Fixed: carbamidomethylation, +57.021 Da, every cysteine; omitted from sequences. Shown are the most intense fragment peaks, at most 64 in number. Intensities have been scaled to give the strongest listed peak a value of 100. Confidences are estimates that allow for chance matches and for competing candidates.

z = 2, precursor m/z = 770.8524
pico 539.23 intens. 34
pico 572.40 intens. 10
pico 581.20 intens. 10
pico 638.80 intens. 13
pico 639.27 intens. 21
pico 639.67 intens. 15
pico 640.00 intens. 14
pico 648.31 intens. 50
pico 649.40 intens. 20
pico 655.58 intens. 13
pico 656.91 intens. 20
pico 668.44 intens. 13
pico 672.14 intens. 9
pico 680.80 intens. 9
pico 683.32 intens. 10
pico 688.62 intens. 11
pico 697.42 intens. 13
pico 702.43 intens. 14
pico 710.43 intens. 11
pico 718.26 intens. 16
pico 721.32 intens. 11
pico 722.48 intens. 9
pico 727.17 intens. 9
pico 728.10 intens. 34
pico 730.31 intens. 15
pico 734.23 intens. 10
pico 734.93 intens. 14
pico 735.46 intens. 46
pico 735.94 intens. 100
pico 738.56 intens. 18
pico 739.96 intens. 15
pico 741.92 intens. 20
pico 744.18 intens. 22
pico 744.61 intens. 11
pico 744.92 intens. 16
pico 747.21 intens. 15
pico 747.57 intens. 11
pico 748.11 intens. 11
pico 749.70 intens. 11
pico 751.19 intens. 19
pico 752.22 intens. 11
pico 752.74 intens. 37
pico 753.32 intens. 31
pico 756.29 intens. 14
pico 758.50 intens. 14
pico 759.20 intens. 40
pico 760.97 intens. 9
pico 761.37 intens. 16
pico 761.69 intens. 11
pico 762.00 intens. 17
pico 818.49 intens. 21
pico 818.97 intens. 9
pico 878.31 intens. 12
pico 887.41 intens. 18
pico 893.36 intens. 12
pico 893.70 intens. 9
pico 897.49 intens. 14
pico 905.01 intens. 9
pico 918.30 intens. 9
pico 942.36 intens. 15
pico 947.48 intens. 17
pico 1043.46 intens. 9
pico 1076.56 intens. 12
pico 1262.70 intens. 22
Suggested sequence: FMGEEEAVDLTGSR
Probability correct: 50%
Could also be: FMGEEEAVDITGSR 50%
Leucine and isoleucine cannot be told apart here.
Neutral mass: 1539.690 Da
Labelled peaks (best match): 648.31 -> y_6 | 539.23 -> y_10^2+ | 1262.70 -> y_12 | 818.49 -> y_8 | 649.40 -> y_6 isotope | 762.00 -> precursor-H2O^2+ | 947.48 -> y_9 | 1076.56 -> y_10 | 893.36 -> b_8 | 747.57 -> y_7

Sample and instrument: The material is from Arabidopsis thaliana. Recorded for this sample: strain: Col-0; material: seedlings; time: 12 days growth; extract: Strep-Tactin affinity purification of TST-AGO1 complexes. The sample was digested using trypsin. The spectra come from Orbitrap Fusion, and fragmentation was by CID. The fragment scans are low resolution (about ±0.5 m/z).